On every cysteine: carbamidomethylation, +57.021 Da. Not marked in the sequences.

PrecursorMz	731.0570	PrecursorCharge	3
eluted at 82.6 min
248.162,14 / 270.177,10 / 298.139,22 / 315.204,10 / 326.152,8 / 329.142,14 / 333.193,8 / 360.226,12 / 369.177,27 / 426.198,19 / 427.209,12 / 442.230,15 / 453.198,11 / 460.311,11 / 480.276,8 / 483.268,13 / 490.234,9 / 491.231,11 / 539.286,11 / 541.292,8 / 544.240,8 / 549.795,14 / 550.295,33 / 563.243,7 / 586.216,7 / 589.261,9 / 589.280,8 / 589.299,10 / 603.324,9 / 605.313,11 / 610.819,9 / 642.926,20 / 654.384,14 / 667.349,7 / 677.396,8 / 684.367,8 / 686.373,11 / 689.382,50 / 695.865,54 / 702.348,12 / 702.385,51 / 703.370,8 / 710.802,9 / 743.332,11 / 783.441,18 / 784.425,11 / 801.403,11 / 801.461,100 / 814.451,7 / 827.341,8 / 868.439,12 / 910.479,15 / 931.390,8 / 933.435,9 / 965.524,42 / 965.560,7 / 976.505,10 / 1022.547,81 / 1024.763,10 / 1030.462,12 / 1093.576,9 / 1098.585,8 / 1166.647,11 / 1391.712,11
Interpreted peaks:
ion	m/z
y_2	248.162
y_4	460.311
y_6	689.382
y_8	965.524
y_8 2+	483.268
y_9	1022.547
y_10	1093.576
y_13 2+	695.865
b_3	360.226
b_5	603.324
b_6	702.385
b_7	801.461
b_10	1098.585
b_6-H2O	684.367
b_7-H2O	783.441
b_7-NH3	784.425
int. PEA	298.139
int. PEAA	369.177
int. PEAAG	426.198
int. NEVV	442.230
int. PEAAGY	589.261
Shortlist: {"VLFNEVVPEAAGYINDVLTK": "firm, 99%"}
Molecular formula: C101H159N23O31 | Error: -3.7 ppm | Intensity explained: 56% | Precursor neutral mass: 2190.149 Da

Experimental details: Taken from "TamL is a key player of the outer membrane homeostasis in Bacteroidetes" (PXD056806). Species of origin: Flavobacterium johnsoniae. The proteins were cleaved with trypsin. Measured on timsTOF Pro.